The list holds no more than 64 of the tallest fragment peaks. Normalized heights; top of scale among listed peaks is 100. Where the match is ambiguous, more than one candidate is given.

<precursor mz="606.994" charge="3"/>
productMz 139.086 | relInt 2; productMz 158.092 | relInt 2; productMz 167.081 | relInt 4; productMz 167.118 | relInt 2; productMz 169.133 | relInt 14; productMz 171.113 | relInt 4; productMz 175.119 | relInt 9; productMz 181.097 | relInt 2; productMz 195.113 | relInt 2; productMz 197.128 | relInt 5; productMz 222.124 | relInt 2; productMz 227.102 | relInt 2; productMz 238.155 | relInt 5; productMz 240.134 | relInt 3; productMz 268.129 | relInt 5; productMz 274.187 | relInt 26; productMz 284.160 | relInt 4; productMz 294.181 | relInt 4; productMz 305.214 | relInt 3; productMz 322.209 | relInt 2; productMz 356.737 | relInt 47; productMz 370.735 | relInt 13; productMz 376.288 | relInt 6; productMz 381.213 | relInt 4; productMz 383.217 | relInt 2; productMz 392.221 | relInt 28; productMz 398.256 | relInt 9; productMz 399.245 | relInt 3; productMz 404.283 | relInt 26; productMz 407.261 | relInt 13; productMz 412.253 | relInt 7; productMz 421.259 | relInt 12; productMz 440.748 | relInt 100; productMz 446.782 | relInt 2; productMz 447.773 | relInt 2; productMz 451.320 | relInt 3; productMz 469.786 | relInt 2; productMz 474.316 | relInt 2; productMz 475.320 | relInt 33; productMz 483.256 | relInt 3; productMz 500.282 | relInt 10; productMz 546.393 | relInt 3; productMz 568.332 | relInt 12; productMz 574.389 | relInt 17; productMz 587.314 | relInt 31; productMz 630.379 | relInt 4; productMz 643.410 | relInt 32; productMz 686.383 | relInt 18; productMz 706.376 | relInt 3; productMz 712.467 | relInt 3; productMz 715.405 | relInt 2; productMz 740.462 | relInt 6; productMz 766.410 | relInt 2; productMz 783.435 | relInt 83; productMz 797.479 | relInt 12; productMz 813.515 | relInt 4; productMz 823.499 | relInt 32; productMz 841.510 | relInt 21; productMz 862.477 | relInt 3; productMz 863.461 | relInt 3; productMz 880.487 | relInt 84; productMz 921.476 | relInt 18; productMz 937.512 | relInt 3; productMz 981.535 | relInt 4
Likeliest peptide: [+304.2071]-VAVS[+79.9663]PTPPVSPEVR
Confidence in the match: almost certain, 99%
Close rivals: none
Calculated mass: 1817.9613 Da | Intensity explained: 74% | Protein's organism: Homo sapiens | Order not fixed by the main ion series: S4-P5, P11-E12
Peak assignments:
| m/z | ion |
|---|---|
| 175.12 | y1+ |
| 274.19 | y2+ |
| 500.28 | y4+ |
| 587.31 | y5+ |
| 686.38 | y6+ |
| 783.44 | y7+ |
| 392.22 | y7++ |
| 880.49 | y8+ |
| 440.75 | y8++ |
| 981.54 | y9+ |
| 404.28 | b1+ |
| 475.32 | b2+ |
| 574.39 | b3+ |
| 158.09 | y1-NH3+ |
| 483.26 | y4-NH3+ |
| 766.41 | y7-NH3+ |
| 383.22 | y7-H2O++ |
| 862.48 | y8-H2O+ |
| 863.46 | y8-NH3+ |
| 643.41 | b4-H3PO4+ |
| 740.46 | b5-H3PO4+ |
| 841.51 | b6-H3PO4+ |
| 921.48 | b6-H2O+ |
| 376.29 | a1+ |
| 546.39 | a3+ |
| 167.12 | internal PP-CO |
| 169.13 | internal PV-CO |
| 171.11 | internal AV |
| 195.11 | internal PP |
| 197.13 | internal PV |
| 227.10 | internal PE |
| 284.16 | internal PVS |
| 294.18 | internal PPV |
| 381.21 | internal PPVS |
| 305.21 | intact tag |

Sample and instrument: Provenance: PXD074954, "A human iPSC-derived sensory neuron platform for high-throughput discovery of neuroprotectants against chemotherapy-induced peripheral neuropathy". The sample was taken from Homo sapiens. SDS lysis, reduction/alkylation, methanol/chloroform precipitation, Lys-C/trypsin digestion, Fe-NTA phosphopeptide enrichment, TMTpro 18plex labelling, high-pH reversed-phase fractionation into 24 fractions, LC-MS/MS on Orbitrap Ascend. Experimental condition: run type: fraction series; extract: Fe-NTA phosphopeptide enrichment; fraction: 2. Proteins were subjected to digestion with trypsin. Tandem mass spectra were obtained on Orbitrap Ascend by means of HCD fragmentation.